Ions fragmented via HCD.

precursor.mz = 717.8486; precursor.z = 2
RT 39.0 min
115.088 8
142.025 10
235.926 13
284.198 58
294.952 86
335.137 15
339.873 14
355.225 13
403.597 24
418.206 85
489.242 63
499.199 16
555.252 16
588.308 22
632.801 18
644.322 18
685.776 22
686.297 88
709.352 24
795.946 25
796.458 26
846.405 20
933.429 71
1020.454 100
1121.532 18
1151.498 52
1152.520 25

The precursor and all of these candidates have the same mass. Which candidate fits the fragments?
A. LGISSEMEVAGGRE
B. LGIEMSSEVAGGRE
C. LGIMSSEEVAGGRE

C = LGIMSSEEVAGGRE. b and y ions matched in the spectrum: 7 for A, 7 for B and 10 for C.

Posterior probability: 99%
Assignments: 418.206 y4, 489.242 y5 +A, 588.308 y6 +V, 846.405 y8 +EE, 933.429 y9 +S, 1020.454 y10 +S, 1151.498 y11 +M, 632.801 y12++ +I, 284.198 b3 +LGI, 644.322 b13++